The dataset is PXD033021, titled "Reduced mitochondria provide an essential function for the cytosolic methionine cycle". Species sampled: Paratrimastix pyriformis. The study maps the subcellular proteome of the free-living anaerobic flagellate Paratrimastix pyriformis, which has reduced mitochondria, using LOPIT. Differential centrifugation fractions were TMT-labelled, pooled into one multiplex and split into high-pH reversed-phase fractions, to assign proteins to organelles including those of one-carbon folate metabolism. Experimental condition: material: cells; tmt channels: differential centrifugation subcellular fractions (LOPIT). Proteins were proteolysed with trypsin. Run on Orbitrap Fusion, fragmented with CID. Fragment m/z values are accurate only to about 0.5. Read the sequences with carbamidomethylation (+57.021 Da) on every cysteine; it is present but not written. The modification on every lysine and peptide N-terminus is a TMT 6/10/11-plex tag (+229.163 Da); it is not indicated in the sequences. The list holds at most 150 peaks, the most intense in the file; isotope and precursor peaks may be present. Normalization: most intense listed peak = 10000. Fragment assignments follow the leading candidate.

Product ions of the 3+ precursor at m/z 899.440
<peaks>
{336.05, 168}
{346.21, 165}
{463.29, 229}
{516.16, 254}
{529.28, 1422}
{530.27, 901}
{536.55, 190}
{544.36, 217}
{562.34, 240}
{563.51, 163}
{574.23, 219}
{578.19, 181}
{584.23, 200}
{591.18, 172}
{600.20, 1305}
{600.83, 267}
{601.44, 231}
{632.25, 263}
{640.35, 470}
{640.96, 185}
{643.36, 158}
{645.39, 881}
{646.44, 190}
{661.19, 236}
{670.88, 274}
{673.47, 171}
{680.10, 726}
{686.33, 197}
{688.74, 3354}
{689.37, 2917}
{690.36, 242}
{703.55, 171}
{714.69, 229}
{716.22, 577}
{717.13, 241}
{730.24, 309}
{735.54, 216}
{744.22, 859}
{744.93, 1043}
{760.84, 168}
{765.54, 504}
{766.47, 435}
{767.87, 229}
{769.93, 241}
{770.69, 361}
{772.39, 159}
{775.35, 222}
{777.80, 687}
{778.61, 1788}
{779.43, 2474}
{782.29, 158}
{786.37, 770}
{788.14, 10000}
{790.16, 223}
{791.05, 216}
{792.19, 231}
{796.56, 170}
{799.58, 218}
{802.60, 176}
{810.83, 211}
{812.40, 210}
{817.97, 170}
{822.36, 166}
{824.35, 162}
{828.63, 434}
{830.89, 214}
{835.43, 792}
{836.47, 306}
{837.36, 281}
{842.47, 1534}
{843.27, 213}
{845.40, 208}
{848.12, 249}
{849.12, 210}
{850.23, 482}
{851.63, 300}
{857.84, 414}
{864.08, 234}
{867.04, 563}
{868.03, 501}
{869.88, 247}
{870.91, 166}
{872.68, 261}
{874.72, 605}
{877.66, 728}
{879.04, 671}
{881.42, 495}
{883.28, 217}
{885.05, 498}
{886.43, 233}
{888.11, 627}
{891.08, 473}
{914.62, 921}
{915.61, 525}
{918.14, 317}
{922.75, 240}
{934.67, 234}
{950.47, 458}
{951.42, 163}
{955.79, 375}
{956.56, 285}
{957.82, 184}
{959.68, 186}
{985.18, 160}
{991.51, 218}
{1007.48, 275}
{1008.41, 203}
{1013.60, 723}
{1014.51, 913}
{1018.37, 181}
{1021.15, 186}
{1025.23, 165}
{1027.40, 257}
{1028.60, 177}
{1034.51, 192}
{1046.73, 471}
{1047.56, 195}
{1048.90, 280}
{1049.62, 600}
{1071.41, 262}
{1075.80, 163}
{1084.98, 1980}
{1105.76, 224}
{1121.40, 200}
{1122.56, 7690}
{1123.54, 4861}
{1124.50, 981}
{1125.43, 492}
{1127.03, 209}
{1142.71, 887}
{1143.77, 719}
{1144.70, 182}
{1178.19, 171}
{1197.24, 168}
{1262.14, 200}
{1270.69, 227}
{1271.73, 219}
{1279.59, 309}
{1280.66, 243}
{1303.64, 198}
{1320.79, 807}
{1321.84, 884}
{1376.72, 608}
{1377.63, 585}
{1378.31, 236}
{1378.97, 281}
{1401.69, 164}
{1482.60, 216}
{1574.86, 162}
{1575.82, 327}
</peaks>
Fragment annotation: y4 = 529.28, y5 = 600.20, y6 = 786.37, y7 = 914.62, y8 = 1013.60, y9 = 1142.71, y10 = 1279.59, y11 = 1376.72, y11^2+ = 688.74, y13^2+ = 788.14, b3 = 544.36, b4 = 645.39, b7 = 950.47, b8 = 1007.48, b9 = 1122.56, b11 = 1320.79, b14^2+ = 842.47, b18^2+ = 1084.98, b4 M+1 = 646.44, y7 M+1 = 915.61, b7 M+1 = 951.42, b8 M+1 = 1008.41, b9 M+1 = 1123.54, y9 M+1 = 1143.77, y10 M+1 = 1280.66, y11 M+1 = 1377.63
Assignment: EANTAAYGDPTPHEVQWAPWAR
P(correct): 99%
Mods: only the fixed ones | Monoisotopic mass: 2695.2982 Da | Bond coverage: 13 of 21 | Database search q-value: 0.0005 | Termini: one end was not made by the enzyme | Order not fixed by the main ion series: E1-N3, A5-Y7, P10-T11, P19-R22